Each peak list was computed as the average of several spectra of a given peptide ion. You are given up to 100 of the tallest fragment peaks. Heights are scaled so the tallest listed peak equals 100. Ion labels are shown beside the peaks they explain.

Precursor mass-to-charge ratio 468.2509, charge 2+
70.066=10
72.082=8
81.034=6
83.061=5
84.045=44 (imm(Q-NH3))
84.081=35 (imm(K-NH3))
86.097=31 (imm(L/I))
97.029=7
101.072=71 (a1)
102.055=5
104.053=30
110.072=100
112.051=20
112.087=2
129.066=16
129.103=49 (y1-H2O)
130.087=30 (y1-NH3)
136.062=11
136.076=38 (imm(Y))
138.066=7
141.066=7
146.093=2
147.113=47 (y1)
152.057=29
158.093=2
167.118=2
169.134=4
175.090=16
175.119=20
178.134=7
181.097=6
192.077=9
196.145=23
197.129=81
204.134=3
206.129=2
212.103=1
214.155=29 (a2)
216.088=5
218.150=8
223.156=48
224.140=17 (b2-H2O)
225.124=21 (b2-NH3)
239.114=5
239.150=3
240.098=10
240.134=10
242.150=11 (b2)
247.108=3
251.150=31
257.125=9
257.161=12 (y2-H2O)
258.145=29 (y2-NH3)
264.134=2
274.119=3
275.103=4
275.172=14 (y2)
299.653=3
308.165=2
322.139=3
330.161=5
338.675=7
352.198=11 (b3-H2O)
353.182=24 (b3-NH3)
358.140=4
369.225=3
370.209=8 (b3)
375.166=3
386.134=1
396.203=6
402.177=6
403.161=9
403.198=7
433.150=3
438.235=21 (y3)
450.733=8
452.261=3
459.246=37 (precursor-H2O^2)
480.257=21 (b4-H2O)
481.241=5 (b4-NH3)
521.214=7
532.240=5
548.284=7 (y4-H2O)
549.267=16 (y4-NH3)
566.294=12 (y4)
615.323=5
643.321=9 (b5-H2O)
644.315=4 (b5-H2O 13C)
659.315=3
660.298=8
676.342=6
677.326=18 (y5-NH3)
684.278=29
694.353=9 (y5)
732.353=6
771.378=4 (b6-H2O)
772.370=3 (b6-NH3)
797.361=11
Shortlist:
#1 QLQQYQK (confidence 0.99)
PTMs: none; Chemical formula: C41H66N12O13; Monoisotopic mass: 934.4872 Da; Protein: Dipeptide-binding protein (dppA, P23847); Species: Escherichia coli; Order taken from the database: Q1-L2

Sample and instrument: Material from Escherichia coli was analysed. These are HCD spectra.